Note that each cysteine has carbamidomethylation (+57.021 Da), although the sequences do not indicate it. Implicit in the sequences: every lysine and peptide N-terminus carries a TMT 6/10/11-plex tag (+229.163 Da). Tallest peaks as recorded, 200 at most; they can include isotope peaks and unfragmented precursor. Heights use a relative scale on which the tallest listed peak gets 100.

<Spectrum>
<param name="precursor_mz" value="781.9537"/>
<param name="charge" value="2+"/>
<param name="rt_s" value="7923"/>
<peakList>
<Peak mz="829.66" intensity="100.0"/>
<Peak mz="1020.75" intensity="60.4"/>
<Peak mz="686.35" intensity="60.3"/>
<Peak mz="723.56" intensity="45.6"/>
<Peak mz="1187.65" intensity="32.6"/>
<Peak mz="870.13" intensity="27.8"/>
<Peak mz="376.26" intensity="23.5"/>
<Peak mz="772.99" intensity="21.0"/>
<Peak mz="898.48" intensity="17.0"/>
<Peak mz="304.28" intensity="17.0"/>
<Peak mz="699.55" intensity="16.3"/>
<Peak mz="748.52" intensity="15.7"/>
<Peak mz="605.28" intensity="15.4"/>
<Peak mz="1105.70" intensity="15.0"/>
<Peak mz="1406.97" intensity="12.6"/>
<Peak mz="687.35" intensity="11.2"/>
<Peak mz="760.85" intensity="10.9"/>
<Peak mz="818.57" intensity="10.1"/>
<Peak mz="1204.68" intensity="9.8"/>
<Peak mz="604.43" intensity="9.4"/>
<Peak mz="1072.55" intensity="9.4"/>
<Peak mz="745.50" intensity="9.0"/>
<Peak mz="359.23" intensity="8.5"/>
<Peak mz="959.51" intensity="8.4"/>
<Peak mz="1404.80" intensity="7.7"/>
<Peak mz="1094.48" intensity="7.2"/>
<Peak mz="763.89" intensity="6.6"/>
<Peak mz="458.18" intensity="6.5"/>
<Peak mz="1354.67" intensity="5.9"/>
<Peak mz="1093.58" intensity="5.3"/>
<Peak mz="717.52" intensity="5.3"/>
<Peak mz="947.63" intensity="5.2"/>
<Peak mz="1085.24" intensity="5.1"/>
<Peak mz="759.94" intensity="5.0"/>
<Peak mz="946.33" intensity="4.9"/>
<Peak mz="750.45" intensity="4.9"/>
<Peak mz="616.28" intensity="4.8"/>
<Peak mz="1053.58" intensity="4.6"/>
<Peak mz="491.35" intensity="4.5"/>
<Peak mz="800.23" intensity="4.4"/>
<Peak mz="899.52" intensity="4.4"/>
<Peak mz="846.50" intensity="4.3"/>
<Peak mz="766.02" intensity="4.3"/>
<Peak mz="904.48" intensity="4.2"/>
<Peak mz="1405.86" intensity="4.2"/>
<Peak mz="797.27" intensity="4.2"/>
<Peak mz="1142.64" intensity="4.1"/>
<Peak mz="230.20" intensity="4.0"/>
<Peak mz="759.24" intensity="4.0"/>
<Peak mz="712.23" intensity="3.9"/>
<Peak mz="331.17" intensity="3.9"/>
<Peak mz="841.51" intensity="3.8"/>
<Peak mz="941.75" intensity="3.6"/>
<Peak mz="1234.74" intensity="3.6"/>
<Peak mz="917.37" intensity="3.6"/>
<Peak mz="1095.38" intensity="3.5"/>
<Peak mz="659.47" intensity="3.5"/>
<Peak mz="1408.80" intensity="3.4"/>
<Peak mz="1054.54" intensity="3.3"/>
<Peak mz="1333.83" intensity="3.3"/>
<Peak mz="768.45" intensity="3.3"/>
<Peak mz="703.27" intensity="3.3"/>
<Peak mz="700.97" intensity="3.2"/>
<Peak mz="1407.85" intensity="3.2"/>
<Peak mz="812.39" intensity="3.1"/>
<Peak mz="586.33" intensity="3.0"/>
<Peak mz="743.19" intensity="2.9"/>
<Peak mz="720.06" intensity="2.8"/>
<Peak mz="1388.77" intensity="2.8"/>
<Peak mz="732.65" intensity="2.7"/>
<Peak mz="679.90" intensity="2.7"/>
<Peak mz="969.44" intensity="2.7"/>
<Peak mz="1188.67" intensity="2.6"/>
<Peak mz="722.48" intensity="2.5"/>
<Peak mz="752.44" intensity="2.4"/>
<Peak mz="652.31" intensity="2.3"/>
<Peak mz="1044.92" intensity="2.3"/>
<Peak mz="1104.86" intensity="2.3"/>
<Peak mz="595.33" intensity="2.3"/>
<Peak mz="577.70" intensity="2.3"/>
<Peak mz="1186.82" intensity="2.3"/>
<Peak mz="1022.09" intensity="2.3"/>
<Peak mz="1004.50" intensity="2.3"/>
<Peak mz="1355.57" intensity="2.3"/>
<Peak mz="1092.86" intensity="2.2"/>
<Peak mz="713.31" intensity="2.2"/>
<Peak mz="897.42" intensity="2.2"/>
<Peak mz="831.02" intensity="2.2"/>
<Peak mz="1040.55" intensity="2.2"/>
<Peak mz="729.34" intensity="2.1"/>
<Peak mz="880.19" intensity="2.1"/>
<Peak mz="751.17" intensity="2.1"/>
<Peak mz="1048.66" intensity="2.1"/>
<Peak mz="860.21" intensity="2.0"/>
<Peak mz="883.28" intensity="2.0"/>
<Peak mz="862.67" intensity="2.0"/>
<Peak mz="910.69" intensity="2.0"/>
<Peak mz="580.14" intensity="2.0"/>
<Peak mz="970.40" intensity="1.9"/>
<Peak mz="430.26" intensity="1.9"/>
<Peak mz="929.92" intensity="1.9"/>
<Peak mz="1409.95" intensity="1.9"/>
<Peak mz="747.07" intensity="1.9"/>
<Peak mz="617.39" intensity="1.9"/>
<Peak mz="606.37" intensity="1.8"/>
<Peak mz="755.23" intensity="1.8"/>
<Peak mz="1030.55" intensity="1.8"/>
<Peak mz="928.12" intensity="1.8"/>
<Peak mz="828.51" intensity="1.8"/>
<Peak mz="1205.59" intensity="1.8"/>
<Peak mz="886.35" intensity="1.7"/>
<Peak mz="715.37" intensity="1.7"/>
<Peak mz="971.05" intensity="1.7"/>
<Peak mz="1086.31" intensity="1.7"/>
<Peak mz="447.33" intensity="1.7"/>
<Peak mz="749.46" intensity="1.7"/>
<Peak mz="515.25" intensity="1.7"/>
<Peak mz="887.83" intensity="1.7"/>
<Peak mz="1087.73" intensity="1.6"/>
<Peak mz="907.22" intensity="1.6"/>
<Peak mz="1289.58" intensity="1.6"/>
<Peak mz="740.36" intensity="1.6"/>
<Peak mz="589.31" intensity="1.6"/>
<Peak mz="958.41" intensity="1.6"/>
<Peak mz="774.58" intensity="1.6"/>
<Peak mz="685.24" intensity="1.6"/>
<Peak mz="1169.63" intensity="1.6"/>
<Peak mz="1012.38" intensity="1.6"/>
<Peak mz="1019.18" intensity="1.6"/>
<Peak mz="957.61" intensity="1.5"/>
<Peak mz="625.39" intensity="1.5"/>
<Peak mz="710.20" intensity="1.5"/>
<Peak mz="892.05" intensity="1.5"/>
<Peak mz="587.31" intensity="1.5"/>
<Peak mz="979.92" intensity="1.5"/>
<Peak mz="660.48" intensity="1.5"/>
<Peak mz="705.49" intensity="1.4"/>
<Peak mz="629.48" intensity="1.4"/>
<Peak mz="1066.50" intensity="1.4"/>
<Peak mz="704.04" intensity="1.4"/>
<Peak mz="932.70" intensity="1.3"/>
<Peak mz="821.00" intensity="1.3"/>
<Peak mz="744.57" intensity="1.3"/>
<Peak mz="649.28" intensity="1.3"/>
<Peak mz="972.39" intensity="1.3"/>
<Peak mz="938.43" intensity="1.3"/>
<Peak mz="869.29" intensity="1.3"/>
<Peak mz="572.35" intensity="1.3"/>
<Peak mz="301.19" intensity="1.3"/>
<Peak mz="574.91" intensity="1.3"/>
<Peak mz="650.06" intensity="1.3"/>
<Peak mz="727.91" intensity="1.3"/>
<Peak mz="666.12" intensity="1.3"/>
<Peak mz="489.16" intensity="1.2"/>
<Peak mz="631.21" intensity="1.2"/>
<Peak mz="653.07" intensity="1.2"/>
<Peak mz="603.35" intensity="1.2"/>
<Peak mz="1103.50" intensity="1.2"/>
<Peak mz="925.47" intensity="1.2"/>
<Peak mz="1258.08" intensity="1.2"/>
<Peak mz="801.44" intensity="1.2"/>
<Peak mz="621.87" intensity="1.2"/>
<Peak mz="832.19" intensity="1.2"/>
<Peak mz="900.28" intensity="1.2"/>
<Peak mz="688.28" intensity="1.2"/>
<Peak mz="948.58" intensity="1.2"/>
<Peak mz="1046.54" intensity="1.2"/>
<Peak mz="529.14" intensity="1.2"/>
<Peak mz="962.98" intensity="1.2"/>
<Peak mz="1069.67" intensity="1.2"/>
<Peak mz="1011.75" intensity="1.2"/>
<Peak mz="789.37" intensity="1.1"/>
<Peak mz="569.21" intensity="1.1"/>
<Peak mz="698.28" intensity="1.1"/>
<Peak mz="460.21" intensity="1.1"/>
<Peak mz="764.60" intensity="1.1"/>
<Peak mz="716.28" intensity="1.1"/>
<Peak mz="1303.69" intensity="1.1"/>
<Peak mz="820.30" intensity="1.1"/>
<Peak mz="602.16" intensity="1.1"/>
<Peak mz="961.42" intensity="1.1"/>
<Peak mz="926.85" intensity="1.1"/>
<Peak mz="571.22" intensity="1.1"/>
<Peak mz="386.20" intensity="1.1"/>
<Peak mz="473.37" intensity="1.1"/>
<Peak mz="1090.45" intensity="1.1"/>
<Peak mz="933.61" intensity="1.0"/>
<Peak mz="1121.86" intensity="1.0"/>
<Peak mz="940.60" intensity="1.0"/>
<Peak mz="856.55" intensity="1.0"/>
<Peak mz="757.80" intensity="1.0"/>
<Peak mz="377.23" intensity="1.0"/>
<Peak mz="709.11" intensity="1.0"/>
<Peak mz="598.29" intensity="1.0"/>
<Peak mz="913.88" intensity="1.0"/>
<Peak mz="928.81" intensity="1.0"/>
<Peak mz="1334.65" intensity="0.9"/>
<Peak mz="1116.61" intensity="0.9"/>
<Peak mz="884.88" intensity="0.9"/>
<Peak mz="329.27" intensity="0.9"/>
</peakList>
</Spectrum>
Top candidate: EVGTETIIDK
Probability correct: 99%
Alternatives: none close
Modifications: only the fixed ones; Elemental formula: C63[13C]8H121N13[15N]2O23; Theoretical neutral mass: 1561.8969 Da; Mass error: -2.6 ppm; Cleavages seen: 9 of 9; Precursor neutral mass: 1561.893 Da; Termini: one end was not made by the enzyme
Assignments: 376.26 (y1), 491.35 (y2), 604.43 (y3), 717.52 (y4), 818.57 (y5), 947.63 (y6), 1048.66 (y7), 1105.70 (y8), 1204.68 (y9), 359.23 (b1), 616.28 (b4), 745.50 (b5), 846.50 (b6), 959.51 (b7), 1072.55 (b8), 1187.65 (b9), 699.55 (y4-18), 331.17 (a1), 772.99 (prec-18^2+), 377.23 (y1 iso1), 617.39 (b4 iso1), 948.58 (y6 iso1), 1188.67 (b9 iso1), 1205.59 (y9 iso1)

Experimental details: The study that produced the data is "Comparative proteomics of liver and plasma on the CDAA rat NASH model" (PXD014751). Species of origin: Rattus norvegicus. Recorded for this sample: strain: Han Wistar (RjHan:WI); time: 12 weeks on diet; diet: CDAA and CSAA animals mixed in one TMT plex. Enzyme used for proteolysis: trypsin. Instrument: Orbitrap Fusion Lumos, CID. MS2 resolution: low (0.5 m/z tolerance).